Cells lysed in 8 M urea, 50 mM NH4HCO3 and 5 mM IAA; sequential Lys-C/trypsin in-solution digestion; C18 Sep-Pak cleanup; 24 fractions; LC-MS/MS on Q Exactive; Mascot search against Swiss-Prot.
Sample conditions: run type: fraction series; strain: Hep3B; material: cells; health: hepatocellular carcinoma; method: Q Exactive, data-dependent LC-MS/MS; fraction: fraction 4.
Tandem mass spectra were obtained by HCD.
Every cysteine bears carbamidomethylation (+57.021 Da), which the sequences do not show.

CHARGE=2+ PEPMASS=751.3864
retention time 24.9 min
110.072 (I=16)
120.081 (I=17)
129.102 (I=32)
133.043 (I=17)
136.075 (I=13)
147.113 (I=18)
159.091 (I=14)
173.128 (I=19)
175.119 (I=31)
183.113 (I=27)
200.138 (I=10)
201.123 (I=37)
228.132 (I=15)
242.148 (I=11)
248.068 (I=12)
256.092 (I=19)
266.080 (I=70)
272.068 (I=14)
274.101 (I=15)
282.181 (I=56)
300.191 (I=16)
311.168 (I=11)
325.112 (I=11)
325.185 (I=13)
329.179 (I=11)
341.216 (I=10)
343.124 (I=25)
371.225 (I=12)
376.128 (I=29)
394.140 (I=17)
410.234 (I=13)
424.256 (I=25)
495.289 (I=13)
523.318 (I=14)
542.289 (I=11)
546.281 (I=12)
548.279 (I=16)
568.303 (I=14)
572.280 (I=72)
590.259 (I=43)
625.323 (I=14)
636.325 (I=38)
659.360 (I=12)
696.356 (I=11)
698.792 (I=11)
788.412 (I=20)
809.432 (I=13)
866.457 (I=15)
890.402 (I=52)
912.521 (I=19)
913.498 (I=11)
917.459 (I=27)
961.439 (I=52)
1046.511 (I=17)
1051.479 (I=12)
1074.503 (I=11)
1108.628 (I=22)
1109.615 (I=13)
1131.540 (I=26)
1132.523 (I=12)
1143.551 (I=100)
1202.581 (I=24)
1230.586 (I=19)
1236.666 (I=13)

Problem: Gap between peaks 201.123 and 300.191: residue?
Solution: The observed gap, 99.068, agrees with the residue mass of valine (V), 99.068.

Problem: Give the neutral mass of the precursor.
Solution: It is 1500.758 Da, since (m/z − 1.00728) × 2 gives that value.

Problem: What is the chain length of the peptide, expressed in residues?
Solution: Number of residues: 15.

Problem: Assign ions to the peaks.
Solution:
y2	266.080
b3-H2O	282.181
y8	890.402
y9	961.439
y5	590.259
b2	201.123
y3-H2O	376.128
b2-H2O	183.113
y11	1131.540
y12	1202.581
b12	1108.628
a2	173.128
b10	912.521
imm(C(cam))	133.043
y3	394.140
b3	300.191
VQ internal	228.132
b6-H2O	523.318
PVQ internal	325.185
b5-H2O	410.234
y2-H2O	248.068
b4	371.225
AGL internal	242.148
TVAG internal	329.179
VAGL internal	341.216
VQ-CO internal	200.138

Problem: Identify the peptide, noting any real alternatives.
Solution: VTVAGLAGKDPVQCS
Posterior probability: 0.99
Probably mixed in: DGTSPEEEIEIER (2+, m/z 752.34): y1 175.119, b3 274.101, y6 788.412, y7 917.459, y9 1143.551, y10 1230.586